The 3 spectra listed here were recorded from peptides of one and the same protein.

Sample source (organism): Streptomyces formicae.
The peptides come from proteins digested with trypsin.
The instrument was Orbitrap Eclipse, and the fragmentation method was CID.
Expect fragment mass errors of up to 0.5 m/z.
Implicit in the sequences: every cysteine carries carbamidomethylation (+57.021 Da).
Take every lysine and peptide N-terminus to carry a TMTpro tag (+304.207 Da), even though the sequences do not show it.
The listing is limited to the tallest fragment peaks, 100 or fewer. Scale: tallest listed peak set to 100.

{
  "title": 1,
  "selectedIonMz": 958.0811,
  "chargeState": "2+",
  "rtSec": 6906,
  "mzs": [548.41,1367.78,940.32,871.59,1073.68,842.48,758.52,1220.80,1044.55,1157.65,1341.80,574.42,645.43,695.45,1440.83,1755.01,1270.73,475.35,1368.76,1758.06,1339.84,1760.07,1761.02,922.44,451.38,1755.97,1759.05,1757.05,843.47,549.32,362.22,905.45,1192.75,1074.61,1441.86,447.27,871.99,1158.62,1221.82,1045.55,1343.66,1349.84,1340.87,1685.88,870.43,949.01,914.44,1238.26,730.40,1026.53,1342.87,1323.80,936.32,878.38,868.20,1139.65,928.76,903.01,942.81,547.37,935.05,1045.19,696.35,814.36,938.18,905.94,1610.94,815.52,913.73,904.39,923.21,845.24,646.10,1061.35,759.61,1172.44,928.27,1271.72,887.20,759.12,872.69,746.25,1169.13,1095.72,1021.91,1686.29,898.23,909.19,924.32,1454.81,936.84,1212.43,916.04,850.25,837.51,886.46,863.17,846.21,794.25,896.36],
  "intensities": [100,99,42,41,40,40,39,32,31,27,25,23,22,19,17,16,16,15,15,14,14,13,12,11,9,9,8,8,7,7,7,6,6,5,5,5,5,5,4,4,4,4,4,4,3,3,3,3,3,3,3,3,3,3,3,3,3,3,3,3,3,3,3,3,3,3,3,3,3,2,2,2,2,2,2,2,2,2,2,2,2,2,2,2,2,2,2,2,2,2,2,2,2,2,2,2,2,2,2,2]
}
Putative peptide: GIVALLSDFFPK, probability 99%
Assigned peaks:
362.22 → b1
447.27 → a2
451.38 → y1
475.35 → b2
548.41 → y2
549.32 → y2 M+1
574.42 → b3
645.43 → b4
695.45 → y3
696.35 → y3 M+1
758.52 → b5
842.48 → y4
843.47 → y4 M+1
871.59 → b6
1026.53 → y6-H2O
1044.55 → y6
1073.68 → b8
1074.61 → b8 M+1
1139.65 → y7-H2O
1157.65 → y7
1158.62 → y7 M+1
1192.75 → a9
1220.80 → b9
1221.82 → b9 M+1
1270.73 → y8
1271.72 → y8 M+1
1323.80 → y9-H2O
1339.84 → a10
1341.80 → y9
1342.87 → y9 M+1
1349.84 → b10-H2O
1367.78 → b10
1368.76 → b10 M+1
1440.83 → y10
1441.86 → y10 M+1

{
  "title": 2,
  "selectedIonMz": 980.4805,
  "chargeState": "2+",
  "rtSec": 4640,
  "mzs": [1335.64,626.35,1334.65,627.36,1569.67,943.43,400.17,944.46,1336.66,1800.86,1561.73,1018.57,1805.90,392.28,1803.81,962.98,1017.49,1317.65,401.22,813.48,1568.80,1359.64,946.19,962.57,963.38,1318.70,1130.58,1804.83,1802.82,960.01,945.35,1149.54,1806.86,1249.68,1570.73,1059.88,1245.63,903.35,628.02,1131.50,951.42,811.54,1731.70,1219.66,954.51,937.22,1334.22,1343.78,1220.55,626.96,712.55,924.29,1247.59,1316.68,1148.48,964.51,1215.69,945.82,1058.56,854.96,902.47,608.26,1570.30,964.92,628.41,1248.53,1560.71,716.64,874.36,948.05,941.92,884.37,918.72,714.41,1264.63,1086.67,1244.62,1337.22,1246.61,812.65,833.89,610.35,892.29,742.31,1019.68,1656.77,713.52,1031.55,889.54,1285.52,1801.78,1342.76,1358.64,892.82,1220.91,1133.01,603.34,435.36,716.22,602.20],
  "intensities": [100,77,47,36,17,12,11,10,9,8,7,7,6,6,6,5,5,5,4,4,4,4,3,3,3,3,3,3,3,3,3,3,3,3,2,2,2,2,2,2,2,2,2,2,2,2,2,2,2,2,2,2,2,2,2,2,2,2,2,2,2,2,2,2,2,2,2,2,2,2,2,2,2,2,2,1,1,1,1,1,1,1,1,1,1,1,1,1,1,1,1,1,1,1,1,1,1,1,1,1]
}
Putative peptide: SPLNWDMADPEPAGR, probability 99%
Assigned peaks:
392.28 → b1
400.17 → y4
401.22 → y4 M+1
626.35 → y6
943.43 → y9
1017.49 → b6
1130.58 → b7-H2O
1317.65 → b9-NH3
1318.70 → b9-NH3 M+1
1334.65 → b9
1568.80 → y14

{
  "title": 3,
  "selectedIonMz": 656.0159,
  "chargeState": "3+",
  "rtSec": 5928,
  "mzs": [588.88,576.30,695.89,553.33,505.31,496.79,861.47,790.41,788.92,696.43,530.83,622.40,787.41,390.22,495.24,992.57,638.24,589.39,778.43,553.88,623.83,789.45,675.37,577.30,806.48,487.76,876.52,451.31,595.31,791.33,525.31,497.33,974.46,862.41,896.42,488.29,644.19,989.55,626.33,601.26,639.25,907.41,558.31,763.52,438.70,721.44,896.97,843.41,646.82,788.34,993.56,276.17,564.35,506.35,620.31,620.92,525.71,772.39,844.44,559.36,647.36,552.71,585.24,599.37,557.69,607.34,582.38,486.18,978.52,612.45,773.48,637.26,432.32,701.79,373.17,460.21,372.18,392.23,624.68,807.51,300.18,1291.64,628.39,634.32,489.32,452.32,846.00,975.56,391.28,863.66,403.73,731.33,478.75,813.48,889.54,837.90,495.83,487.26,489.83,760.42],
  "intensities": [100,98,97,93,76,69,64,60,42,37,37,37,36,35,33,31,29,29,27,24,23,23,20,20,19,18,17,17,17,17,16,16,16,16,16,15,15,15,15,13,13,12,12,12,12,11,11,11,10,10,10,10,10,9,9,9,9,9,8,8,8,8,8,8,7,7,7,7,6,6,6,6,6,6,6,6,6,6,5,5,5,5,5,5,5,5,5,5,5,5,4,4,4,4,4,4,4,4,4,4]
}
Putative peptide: SIPGFGELADVWNTR, probability 99%
Assigned peaks:
276.17 → y2
372.18 → y3-H2O
373.17 → y3-NH3
390.22 → y3
391.28 → y3 M+1
392.23 → b1
478.75 → y8-H2O++
487.76 → y8++ or b7-H2O++
496.79 → b7++
505.31 → b2
506.35 → b2 M+1
553.33 → b8++
558.31 → y4-H2O
576.30 → y4
577.30 → y4 M+1
588.88 → b9++
646.82 → b10++
675.37 → y5
695.89 → b11++
731.33 → y13++
772.39 → y6-H2O
788.92 → b12++
790.41 → y6
791.33 → y6 M+1
806.48 → b5
807.51 → b5 M+1
843.41 → y7-H2O
846.00 → b13++
861.47 → y7
862.41 → y7 M+1
896.42 → b14++
974.46 → y8
975.56 → y8 M+1
992.57 → b7
993.56 → b7 M+1
1291.64 → b10

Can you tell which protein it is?
Enoyl-[acyl-carrier-protein] reductase [NADH] (KY5_1719c, A0A291Q5H1).

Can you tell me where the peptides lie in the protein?
SIPGFGELADVWNTR (195-209), SPLNWDMADPEPAGR (210-224), GIVALLSDFFPK (225-236).

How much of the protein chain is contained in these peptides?
Coverage = 42/253 residues = 17%.